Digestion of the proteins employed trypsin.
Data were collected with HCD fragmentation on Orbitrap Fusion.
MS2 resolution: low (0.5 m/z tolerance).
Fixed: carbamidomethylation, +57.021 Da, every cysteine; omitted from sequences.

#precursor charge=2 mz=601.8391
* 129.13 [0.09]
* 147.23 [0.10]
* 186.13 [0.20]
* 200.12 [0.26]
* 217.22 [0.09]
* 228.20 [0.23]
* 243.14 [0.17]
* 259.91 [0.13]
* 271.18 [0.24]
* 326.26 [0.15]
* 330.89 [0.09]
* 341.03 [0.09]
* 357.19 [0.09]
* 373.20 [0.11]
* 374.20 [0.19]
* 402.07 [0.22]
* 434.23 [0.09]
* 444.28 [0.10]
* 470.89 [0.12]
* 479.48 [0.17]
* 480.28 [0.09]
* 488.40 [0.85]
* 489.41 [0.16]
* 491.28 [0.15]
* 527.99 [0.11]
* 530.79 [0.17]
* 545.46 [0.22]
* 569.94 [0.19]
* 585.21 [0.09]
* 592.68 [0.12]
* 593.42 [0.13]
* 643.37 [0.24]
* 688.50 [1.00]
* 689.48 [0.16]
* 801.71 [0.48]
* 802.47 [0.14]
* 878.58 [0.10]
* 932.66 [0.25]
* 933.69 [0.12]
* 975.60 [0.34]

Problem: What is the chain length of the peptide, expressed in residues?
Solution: 13 residues in total.

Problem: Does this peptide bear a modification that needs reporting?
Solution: None.

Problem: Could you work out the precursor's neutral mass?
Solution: Evaluating 2 × (m/z − 1.00728) gives 1201.664 Da.

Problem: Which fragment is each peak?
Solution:
688.50  y(7)
801.71  y(8)
932.66  y(9)
530.79  y(11)²⁺
200.12  b(3)
271.18  b(4)
402.07  b(5)
357.19  y(3)-NH3
243.14  a(4)
374.20  y(3) or a(5)
592.68  p-H2O²⁺
689.48  y(7) iso1
933.69  y(9) iso1

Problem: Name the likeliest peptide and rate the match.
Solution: AAGAMLSGAVAKR 99%

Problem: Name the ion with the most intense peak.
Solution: Peak at m/z 688.50, assigned y(7): the last 7 residues (SGAVAKR), charge 1+.

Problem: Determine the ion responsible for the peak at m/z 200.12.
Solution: That peak, m/z 200.12, is b(3): the first 3 residues (AAG), charge 1+.